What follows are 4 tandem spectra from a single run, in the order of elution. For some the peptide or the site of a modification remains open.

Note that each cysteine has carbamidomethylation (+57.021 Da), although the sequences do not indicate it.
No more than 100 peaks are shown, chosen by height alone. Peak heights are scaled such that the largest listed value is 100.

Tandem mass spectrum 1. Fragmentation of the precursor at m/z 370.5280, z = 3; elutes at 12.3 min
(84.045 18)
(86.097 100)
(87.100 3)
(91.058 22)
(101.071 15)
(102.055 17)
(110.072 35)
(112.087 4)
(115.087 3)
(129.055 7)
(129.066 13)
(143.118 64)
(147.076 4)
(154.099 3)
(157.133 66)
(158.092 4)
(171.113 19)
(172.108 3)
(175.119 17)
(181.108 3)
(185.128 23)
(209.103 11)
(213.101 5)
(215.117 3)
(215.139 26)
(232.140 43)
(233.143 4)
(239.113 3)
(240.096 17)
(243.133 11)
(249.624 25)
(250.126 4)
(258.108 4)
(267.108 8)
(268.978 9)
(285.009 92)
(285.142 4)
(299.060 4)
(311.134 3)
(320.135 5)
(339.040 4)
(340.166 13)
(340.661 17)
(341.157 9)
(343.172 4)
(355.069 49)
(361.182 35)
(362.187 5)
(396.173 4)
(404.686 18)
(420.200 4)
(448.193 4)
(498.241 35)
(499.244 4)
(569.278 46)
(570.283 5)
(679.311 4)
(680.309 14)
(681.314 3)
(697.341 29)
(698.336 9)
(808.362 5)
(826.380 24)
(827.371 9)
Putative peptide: unassigned

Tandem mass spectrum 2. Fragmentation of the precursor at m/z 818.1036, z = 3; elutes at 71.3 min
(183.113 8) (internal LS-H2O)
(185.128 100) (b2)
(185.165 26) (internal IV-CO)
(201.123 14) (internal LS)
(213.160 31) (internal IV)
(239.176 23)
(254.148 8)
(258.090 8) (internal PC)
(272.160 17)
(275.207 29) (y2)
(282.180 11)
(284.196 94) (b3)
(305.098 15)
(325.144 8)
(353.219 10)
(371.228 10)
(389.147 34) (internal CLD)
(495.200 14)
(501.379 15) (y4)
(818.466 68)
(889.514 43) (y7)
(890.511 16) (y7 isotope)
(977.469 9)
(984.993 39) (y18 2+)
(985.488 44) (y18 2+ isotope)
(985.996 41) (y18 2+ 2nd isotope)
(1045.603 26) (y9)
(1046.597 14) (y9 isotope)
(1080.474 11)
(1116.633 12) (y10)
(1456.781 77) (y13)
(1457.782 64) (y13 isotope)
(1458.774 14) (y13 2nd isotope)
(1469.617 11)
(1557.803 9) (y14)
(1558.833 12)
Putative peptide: AIVLSPGPCTPNEAGVCLDLIKK, probability 90%
Intensity explained: 77%
Cleavage: one end was not made by the enzyme
Residues the ladder does not order: A1-I2, L4-S5, P6-C9, P11-E13, G15-V16, C17-D19

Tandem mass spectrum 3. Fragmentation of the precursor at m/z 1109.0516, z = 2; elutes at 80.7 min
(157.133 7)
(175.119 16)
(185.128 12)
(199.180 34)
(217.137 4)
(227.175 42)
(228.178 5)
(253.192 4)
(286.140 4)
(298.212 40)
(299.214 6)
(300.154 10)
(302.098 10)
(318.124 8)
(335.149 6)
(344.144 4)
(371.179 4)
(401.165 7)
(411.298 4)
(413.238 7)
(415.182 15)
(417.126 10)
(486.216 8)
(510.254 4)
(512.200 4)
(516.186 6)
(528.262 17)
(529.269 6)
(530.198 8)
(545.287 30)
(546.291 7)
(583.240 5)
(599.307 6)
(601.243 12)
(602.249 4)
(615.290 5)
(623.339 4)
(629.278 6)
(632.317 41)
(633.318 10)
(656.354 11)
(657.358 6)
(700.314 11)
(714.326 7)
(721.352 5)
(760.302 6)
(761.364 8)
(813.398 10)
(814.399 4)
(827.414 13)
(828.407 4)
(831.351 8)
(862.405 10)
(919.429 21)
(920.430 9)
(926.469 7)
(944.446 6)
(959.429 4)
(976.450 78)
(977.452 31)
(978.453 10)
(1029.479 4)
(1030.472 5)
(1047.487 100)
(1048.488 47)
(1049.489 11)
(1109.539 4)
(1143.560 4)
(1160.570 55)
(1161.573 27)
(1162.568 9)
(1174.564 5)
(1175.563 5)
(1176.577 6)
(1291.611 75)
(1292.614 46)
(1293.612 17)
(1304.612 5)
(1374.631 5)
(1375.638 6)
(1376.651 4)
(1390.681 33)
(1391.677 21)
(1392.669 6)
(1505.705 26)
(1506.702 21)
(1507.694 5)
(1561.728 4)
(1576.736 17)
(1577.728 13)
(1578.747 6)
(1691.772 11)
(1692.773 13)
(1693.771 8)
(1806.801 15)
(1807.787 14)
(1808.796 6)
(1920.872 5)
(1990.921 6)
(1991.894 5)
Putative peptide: not identified

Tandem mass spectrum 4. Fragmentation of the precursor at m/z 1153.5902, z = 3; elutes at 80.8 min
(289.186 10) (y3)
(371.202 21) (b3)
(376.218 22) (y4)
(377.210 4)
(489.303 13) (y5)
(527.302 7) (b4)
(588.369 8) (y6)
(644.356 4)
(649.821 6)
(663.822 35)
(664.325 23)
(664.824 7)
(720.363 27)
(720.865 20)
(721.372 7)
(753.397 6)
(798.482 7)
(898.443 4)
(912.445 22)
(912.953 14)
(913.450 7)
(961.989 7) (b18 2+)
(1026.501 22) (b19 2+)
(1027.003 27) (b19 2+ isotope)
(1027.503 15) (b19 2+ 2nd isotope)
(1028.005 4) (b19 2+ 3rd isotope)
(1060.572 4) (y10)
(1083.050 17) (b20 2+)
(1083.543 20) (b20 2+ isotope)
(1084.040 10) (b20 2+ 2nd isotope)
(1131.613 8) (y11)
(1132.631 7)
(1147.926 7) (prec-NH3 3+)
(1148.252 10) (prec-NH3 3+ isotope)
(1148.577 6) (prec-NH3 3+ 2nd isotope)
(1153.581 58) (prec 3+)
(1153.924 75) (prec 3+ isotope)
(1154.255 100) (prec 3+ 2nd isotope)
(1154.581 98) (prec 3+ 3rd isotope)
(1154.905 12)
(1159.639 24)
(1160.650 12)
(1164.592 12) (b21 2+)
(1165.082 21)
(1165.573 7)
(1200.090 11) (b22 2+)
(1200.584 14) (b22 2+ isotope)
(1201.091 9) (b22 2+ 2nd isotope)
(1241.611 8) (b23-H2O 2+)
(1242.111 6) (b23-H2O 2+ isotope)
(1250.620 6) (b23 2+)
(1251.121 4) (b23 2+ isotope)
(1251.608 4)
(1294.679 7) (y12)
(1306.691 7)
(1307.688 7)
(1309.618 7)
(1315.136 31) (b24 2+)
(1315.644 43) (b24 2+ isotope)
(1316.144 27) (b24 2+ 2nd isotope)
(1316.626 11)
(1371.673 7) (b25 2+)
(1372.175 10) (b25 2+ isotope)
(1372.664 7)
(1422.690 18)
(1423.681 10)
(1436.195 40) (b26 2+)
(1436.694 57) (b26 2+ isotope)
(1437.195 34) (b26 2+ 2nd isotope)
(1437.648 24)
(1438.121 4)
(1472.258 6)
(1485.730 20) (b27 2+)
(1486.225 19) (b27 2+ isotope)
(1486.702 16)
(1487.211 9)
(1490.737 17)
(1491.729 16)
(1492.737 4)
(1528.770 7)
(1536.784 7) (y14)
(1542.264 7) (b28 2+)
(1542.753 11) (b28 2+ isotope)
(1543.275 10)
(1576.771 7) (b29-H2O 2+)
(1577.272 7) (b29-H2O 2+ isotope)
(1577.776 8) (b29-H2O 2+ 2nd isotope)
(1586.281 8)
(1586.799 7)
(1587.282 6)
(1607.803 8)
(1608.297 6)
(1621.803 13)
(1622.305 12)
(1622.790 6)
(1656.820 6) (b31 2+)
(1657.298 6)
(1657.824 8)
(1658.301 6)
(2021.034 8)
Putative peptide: VRDRP[Oxidation]DGTVNGELPTGEIELYATEIEVLSAAK, probability 60%; else VRDRPDGTVNGELP[Oxidation]TGEIELYATEIEVLSAAK, probability 5%
Positional isomers that this scan does not fully resolve.

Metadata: Sample source (organism): Hyphomicrobium sp. MC8b. Sample details: strain: MC8b; material: cells; medium: mineral minimal medium; time: exponential phase; genome: PRJEB40967. Digestion protease: trypsin. Spectra were acquired on Q Exactive HF.